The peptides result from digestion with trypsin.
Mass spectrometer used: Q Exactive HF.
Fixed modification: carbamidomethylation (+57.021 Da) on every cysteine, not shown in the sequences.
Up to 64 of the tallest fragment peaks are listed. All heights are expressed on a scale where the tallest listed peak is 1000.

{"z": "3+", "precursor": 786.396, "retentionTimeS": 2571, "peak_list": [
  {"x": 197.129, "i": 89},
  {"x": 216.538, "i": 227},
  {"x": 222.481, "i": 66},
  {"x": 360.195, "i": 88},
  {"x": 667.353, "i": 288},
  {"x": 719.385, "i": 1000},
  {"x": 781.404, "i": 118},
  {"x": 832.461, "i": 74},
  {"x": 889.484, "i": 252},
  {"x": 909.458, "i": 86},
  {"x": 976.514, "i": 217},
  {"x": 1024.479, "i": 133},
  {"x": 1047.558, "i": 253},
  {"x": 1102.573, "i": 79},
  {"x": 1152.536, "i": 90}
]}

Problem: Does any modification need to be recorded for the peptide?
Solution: No, nothing to report.

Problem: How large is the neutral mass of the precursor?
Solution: 2356.166 Da [(m/z − 1.00728) × 3].

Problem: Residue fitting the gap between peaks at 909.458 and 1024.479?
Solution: The residue mass of aspartate (D) is 115.027, which matches the gap of 115.021.

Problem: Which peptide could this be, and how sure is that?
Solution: {"RYFSINQDQSAASGLPVYNAR": "99%"}

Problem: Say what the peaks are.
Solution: 360.195 y3; 719.385 y6; 832.461 y7; 889.484 y8; 976.514 y9; 1047.558 y10; 667.353 b5; 781.404 b6; 909.458 b7; 1024.479 b8; 1152.536 b9; 197.129 internal PV

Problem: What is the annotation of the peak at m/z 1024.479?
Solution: It is b8 at m/z 1024.479: the first 8 residues (RYFSINQD), charge 1+.